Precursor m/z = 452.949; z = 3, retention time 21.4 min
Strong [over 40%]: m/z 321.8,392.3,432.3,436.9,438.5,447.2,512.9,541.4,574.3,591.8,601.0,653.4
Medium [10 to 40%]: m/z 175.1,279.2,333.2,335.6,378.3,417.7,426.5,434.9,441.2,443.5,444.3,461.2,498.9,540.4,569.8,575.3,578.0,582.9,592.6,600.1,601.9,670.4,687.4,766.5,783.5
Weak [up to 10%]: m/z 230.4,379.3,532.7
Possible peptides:
- [TMT6plex]-RGNLLLQGTR	0.99
PTMs: a TMT 6/10/11-plex tag on the N-terminus | Chemical formula: C55[13C]4H106N19[15N]O16 | Share of listed intensity explained: 49% | Organism: Mus musculus | Order taken from the database: R1-G2, N3-L4
Fragment assignments: 175.1 -> y(1); 333.2 -> y(3); 392.3 -> b(5)^2; 443.5 -> b(2); 444.3 -> y(4)-NH3; 447.2 -> p-H2O^3; 461.2 -> y(4); 512.9 -> b(7)^2; 540.4 -> b(3)-NH3; 541.4 -> b(8)^2; 574.3 -> y(5); 575.3 -> y(5) iso1; 582.9 -> b(9)-H2O^2; 591.8 -> b(9)^2; 670.4 -> b(4); 687.4 -> y(6); 783.5 -> b(5)

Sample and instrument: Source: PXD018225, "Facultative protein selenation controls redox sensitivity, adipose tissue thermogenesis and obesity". The origin of the sample is Mus musculus. The study developed a mass spectrometric method to detect selenium incorporated into proteins in place of sulfur, focusing on thermogenic adipose tissue in mice. It examined facultative selenocysteine incorporation at cysteine sites such as UCP1 C253 and the effect of dietary selenium supplementation. The digesting enzyme was trypsin. Fragmentation was carried out by CID, with LTQ Orbitrap Velos as the instrument. The fragment scans are low resolution (about ±0.5 m/z).